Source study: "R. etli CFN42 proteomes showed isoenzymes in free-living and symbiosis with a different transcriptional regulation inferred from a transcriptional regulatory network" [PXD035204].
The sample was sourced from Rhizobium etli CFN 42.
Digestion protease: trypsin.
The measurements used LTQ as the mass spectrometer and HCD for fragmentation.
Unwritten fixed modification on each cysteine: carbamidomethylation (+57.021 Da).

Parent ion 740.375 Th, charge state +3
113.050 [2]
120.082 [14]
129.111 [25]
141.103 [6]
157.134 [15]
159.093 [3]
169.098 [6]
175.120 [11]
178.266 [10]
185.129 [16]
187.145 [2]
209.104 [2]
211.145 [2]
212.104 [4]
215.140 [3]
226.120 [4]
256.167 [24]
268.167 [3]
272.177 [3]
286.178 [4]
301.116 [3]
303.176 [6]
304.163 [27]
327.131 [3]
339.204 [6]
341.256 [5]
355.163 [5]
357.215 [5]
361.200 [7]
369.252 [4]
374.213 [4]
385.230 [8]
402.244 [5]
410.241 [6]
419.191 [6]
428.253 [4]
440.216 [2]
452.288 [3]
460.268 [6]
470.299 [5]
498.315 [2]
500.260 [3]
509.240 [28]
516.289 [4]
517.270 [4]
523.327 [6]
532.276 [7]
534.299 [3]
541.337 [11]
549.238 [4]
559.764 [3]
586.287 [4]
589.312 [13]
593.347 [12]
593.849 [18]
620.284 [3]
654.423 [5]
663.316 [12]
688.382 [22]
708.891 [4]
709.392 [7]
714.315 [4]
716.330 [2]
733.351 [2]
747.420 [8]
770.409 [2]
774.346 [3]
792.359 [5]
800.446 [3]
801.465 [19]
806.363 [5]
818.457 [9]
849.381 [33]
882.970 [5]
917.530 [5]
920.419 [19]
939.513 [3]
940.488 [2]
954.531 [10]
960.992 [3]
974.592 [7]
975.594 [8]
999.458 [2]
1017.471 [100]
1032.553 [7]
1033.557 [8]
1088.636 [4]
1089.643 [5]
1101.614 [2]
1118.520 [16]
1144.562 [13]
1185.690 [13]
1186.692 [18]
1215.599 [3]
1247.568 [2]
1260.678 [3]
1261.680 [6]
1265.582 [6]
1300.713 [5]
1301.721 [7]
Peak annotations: 175.120 is y1 | 304.163 is y2 | 419.191 is y3 | 532.276 is y4 | 663.316 is y5 | 792.359 is y6 | 849.381 is y7 | 920.419 is y8 | 1017.471 is y9 | 509.240 is y9^2 | 1118.520 is y10 | 559.764 is y10^2 | 1265.582 is y11 | 185.129 is b2 | 256.167 is b3 | 369.252 is b4 | 470.299 is b5 | 541.337 is b6 | 654.423 is b7 | 954.531 is b10 | 774.346 is y6-18 | 999.458 is y9-18 | 1247.568 is y11-18 | 452.288 is b5-18 | 523.327 is b6-18 | 157.134 is a2 | 341.256 is a4 | 141.103 is internal PA-28 | 169.098 is internal PA | 187.145 is internal IT-28 | 215.140 is internal IT | 226.120 is internal PAG | 268.167 is internal AIT-18 | 286.178 is internal AIT | 301.116 is internal GNE | 355.163 is internal PAGE | 357.215 is internal AITA | 120.082 is F immonium
Match: ALAITALGNEFTPAGEMIDER, probability 0.99
Matched intensity: 53%
Bond coverage: 17 of 20
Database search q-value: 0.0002
From protein: Phosphogluconate dehydratase (edd, Q2KCB8)
Residues: 267-287
Stretches of unproven order: A1-L2, G8-E10